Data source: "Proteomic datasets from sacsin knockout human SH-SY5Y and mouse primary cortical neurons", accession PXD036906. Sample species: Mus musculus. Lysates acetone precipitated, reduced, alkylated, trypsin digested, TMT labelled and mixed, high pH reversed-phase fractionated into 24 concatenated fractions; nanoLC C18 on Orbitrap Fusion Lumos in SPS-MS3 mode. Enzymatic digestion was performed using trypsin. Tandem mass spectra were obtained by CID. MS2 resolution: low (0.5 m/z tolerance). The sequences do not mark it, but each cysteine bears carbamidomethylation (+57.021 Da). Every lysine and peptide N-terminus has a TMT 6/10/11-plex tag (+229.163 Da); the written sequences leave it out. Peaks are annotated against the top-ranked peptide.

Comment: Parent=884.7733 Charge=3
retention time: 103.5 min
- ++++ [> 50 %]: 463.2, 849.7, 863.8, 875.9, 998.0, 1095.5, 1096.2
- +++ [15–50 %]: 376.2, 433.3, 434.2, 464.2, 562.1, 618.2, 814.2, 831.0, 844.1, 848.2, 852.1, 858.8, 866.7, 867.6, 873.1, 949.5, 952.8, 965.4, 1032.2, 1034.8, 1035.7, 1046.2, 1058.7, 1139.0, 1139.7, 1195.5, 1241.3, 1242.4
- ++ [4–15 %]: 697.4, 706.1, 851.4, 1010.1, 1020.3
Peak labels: y1 (376.2) | y2 (463.2) | y3 (562.1) | y7 (1195.5) | y9 2+ (706.1) | b6 (965.4) | b13 2+ (952.8) | b14 2+ (1046.2) | b15 2+ (1095.5) | b16 2+ (1139.0) | y5-NH3 (949.5) | y9-H2O 2+ (697.4) | b12 2+ or y11 2+ (844.1) | y2 isotope (464.2)
Sequences that fit: {"LISVCYFESENDW(diox)WVSK": "long shot", "LISVCYFESENDWW(diox)VSK": "long shot"}
Same sequence; the site is what is uncertain.